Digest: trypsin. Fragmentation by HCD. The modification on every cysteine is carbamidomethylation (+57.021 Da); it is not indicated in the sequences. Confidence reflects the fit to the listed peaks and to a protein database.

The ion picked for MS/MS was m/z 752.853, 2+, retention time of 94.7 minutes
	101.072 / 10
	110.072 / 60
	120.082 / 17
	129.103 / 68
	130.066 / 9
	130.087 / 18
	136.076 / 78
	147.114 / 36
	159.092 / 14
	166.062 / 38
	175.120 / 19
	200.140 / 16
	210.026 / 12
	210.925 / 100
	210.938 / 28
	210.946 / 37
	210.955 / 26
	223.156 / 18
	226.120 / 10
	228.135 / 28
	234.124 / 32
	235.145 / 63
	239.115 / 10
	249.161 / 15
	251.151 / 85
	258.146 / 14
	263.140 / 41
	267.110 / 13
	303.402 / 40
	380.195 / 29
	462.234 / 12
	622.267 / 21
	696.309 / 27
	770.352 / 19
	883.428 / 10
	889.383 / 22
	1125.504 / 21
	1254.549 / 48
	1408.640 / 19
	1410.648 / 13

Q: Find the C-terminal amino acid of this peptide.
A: Lysine (K).

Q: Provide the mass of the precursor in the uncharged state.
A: 1503.691 Da = 2 × (m/z − 1.00728).

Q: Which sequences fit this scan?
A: IHEFNEICWEK (99%)

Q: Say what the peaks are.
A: 251.151 [b2], 129.103 [y1-H2O], 110.072 [immonium H], 1254.549 [y9], 147.114 [y1], 380.195 [b3], 696.309 [y10²⁺], 622.267 [y4], 1125.504 [y8], 770.352 [b6], 223.156 [a2], 130.087 [y1-NH3], 120.082 [immonium F], 258.146 [y2-H2O], 159.092 [immonium W], 462.234 [y3], 883.428 [b7]

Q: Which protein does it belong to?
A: Mitochondrial import inner membrane translocase subunit Tim8 (Tim8, Q9Y1A3), residues 31 to 41.

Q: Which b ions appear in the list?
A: b2, b3, b6 and b7.